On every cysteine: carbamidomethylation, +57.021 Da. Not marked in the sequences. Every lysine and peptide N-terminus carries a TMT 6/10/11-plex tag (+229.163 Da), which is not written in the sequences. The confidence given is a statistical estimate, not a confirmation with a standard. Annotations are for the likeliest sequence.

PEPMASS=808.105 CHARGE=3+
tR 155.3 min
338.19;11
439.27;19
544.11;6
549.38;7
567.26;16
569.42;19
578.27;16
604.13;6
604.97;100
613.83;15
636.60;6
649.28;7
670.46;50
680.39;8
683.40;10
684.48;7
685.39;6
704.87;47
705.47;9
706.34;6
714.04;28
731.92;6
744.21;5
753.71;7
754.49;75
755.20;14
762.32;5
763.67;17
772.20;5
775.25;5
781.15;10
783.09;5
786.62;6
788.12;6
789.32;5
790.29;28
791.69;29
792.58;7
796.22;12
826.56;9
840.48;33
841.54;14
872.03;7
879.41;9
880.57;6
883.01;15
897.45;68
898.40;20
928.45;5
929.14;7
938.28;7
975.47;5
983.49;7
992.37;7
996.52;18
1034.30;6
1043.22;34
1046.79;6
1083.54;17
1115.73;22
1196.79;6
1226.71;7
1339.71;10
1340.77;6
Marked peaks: y2 = 338.19, y3 = 439.27, y4-H2O = 549.38, y4 = 567.26, b10-H2O++ = 569.42, b10++ = 578.27, b11-H2O++ = 604.97, b11++ = 613.83, b12++ = 670.46, y5 = 680.39, b13-H2O++ = 704.87, b13++ = 714.04, b14-H2O++ = 754.49, b14++ = 763.67, b15-H2O++ = 783.09, y6 = 840.48, y6 isotope = 841.54, b16++ = 872.03, y7-H2O = 879.41, y7-H2O isotope = 880.57, y7 = 897.45, y7 isotope = 898.40, b17++ = 928.45, y8 = 996.52, b19++ = 1043.22, y9 = 1083.54, b20-H2O++ = 1115.73, b11 = 1226.71, b12 = 1339.71, b12 isotope = 1340.77
Potential peptides:
* GLGGAVQELTALSVGCIQTYR [secure]
Mods: only the fixed ones
Calculated mass: 2421.2889 Da
Backbone bonds with an ion: 10 of 20
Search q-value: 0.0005
Protein match: BLOC-1-related complex subunit 6 (BORCS6, Q96GS4)
Location: 281-301
Taxon: Homo sapiens
Order not fixed by the main ion series: G1-T10, Y20-R21

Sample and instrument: The biological source of the sample is Homo sapiens. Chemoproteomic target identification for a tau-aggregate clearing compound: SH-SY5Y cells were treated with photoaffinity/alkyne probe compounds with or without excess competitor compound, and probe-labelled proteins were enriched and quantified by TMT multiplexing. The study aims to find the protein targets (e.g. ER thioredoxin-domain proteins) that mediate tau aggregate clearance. Live SH-SY5Y cells treated with probe (5 µM) ± competitor (25 µM) 30 min; lysis, CuAAC click to biotin-azide, MeOH/CHCl3 precipitation, reduction/alkylation, streptavidin enrichment, on-bead trypsin digestion, TMT labelling, fractionation; Orbitrap Fusion Lumos. Recorded for this sample: strain: SH-SY5Y; material: cell lysate; extract: streptavidin enrichment of probe-labelled proteins. Proteins were proteolysed with trypsin. These are CID spectra acquired on Orbitrap Fusion Lumos. Expect fragment mass errors of up to 0.5 m/z.